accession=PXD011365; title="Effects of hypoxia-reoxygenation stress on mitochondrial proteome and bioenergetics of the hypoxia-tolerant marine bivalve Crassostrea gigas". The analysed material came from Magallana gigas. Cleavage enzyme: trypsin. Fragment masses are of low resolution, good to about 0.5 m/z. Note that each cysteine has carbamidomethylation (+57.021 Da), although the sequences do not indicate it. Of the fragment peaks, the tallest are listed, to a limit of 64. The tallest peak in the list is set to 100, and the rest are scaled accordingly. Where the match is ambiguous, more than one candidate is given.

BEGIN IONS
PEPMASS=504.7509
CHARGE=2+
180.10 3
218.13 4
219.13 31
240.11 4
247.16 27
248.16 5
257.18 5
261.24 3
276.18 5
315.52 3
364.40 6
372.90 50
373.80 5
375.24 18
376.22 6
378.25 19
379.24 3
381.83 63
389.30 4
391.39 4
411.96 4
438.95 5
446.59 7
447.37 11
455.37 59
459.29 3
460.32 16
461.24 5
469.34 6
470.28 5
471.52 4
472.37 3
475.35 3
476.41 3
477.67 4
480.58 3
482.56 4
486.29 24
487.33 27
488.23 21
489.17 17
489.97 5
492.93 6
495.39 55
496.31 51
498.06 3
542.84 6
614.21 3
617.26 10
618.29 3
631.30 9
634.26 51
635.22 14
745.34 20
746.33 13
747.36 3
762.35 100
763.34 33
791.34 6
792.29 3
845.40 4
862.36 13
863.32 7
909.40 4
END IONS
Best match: VFQQQCAK 0.99
Theoretical neutral mass: 1007.4859 Da | Precursor mass error: +1.4 ppm | Share of listed intensity explained: 64% | Cleavages seen: 6 of 7 | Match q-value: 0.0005 | Precursor neutral mass: 1007.487 Da | Order taken from the database: none
Explained peaks: y(6) at 762.35 | y(6) 2+ at 381.83 | y(7) 2+ at 455.37 | precursor-H2O 2+ at 495.39 | y(5) at 634.26 | y(6) M+1 at 763.34 | a(2) at 219.13 | b(2) at 247.16 | b(4)-NH3 at 486.29 | y(6)-NH3 at 745.34 | y(3) at 378.25 | b(3) at 375.24 | y(5) M+1 at 635.22 | b(7) at 862.36 | y(5)-NH3 at 617.26 | b(5) at 631.30 | b(7) M+1 at 863.32 | b(3) M+1 at 376.22 | b(6) at 791.34 | y(2) at 218.13 | b(7)-NH3 at 845.40 | y(7) at 909.40 | b(6) M+1 at 792.29 | y(3) M+1 at 379.24 | b(5)-NH3 at 614.21 | y(5)-NH3 M+1 at 618.29